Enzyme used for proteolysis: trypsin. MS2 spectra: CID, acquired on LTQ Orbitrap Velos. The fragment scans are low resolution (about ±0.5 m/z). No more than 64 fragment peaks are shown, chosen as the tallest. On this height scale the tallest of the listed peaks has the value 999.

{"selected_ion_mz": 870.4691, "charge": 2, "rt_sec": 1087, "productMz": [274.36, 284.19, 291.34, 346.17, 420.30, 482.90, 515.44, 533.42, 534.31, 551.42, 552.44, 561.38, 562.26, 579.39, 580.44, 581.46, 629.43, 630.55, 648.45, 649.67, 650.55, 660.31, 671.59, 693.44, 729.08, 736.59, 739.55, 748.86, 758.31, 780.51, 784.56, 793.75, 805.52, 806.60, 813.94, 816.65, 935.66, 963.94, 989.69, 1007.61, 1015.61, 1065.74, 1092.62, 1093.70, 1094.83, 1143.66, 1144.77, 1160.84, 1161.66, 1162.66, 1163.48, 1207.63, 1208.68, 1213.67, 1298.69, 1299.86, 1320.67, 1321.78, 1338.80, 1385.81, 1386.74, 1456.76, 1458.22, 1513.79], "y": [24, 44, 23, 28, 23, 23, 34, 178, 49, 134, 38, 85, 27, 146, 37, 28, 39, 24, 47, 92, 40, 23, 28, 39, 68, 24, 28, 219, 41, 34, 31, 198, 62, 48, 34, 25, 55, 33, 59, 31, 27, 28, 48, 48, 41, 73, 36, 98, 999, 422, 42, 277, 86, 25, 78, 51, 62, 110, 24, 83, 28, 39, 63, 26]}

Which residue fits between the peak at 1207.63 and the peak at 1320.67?
gap=113.04; residue=leucine or isoleucine (L/I); residue mass=113.08

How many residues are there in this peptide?
15 residues long.

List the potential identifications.
LIQSHPESAEDLK[Label:13C(6)15N(2)]EK[Label:13C(6)15N(2)] - 99%

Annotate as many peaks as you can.
y2: 284.19
y3: 420.30
y4: 533.42
y8: 935.66
y10: 1161.66
y11: 1298.69
y11^2: 649.67
y12: 1385.81
y12^2: 693.44
y13: 1513.79
y14^2: 813.94
b5: 579.39
b7: 805.52
b10: 1092.62
b11: 1207.63
b12: 1320.67
b13: 1456.76
b14^2: 793.75
y4-H2O: 515.44
y10-H2O: 1143.66
b5-H2O: 561.38
a5: 551.42
y4 iso1: 534.31
b5 iso1: 580.44
y10-H2O iso1: 1144.77
y10 iso1: 1162.66
b11 iso1: 1208.68
y11 iso1: 1299.86
y12 iso1: 1386.74

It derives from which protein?
Spectrin alpha chain, non-erythrocytic 1 (Sptan1, P16546), residues 1299 to 1313.

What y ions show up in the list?
y2, y3, y4, y8, y10, y11, y12, y13 and y14.